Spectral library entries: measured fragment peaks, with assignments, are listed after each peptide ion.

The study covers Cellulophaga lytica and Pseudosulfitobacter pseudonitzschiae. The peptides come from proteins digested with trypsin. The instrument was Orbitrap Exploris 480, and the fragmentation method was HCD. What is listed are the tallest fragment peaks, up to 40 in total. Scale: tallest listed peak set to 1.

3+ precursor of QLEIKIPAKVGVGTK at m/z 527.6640
102.055 : 0.06 = imm. E
129.102 : 0.60 = y1-H2O
130.087 : 0.05 = y1-NH3
147.113 : 0.10 = y1
197.129 : 0.15
214.155 : 0.15 = a2
225.123 : 0.06 = b2-NH3
242.187 : 0.08 = internal IK
297.192 : 0.05 = internal PAK
305.181 : 0.06 = y3
345.223 : 0.05
353.178 : 0.07 = b3-H2O
354.168 : 0.06 = b3-NH3
354.227 : 0.10 = b6-H2O²⁺
428.767 : 0.49 = y9²⁺
461.272 : 0.26 = y5
466.273 : 0.06
467.245 : 0.05 = b4-NH3
484.316 : 0.06 = internal LEIK
485.313 : 0.10 = y10²⁺
515.986 : 0.07
521.659 : 0.60 = prec-H2O³⁺
521.991 : 1.00 = prec-NH3³⁺
549.355 : 0.07 = y11²⁺
552.346 : 0.06 = b10-NH3²⁺
560.341 : 0.28 = y6
594.362 : 0.12 = b5-H2O
595.356 : 0.06
605.899 : 0.07 = y12²⁺
661.414 : 0.06 = y13-H2O²⁺
670.423 : 0.14 = y13²⁺
688.438 : 0.13 = y7
689.434 : 0.14
690.429 : 0.07
700.426 : 0.12
708.430 : 0.18 = b6-NH3
759.475 : 0.11 = y8
856.526 : 0.59 = y9
876.520 : 0.05 = b8-NH3
969.610 : 0.06 = y10
Assignment confidence: 0.99

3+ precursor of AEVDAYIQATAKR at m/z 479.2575
102.055 : 0.24 = imm. E
110.071 : 0.20
120.081 : 0.16
129.102 : 0.33
136.076 : 0.52 = imm. Y
147.113 : 0.14
155.082 : 0.18
173.092 : 0.78 = a2
175.119 : 0.14 = y1
201.087 : 0.67 = b2
201.123 : 0.15
215.102 : 0.16 = internal VD
216.098 : 0.15
270.182 : 0.30
279.135 : 0.46
286.140 : 0.21 = internal VDA
350.135 : 0.23 = internal DAY
394.244 : 0.18 = y7²⁺
422.712 : 0.13
475.300 : 0.19 = y4
475.775 : 0.22 = y8²⁺
476.242 : 0.31
486.283 : 0.11
511.293 : 0.29 = y9²⁺
546.337 : 0.53 = y5
557.329 : 0.17
568.808 : 0.39 = y10²⁺
589.331 : 0.75
608.275 : 0.13
618.345 : 0.31 = y11²⁺
657.373 : 0.14 = y6-NH3
674.395 : 1.00 = y6
688.399 : 0.47
742.486 : 0.24
787.480 : 0.55 = y7
794.353 : 0.11
818.427 : 0.12
858.508 : 0.35
860.463 : 0.11
950.544 : 0.19 = y8
Assignment confidence: 0.99

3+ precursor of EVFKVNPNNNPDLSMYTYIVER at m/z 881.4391
120.081 : 0.27 = imm. F
129.102 : 0.42
136.076 : 0.15 = imm. Y
175.119 : 0.19 = y1
201.123 : 0.51 = a2
212.104 : 0.14 = internal NP
213.087 : 0.37 = internal PD
219.149 : 0.16 = internal VF-CO
229.120 : 0.22 = b2
247.144 : 0.17 = internal VF
276.170 : 0.20 = internal FK
403.230 : 0.27 = y3
440.188 : 0.19 = internal NPNN
516.315 : 0.28 = y4
585.340 : 0.24 = b5-H2O
603.353 : 0.28 = b5
652.269 : 0.22 = internal PNNNPD
679.379 : 0.36 = y5
699.386 : 0.32 = b6-H2O
717.395 : 0.51 = b6
744.367 : 0.25
780.428 : 0.76 = y6
837.855 : 0.21
859.866 : 0.27
928.475 : 0.16
943.491 : 1.00 = y7
963.956 : 0.16
1074.531 : 0.52 = y8
1077.012 : 0.18
1139.561 : 0.16
1140.553 : 0.21
1156.561 : 0.23
1157.581 : 0.20
1161.562 : 0.86 = y9
1199.074 : 0.15 = y20-NH3²⁺
1274.644 : 0.29 = y10
1275.647 : 0.30 = y10+i
1390.679 : 0.18
1486.729 : 0.41 = y12
1487.729 : 0.54 = y12+i
Assignment confidence: 0.99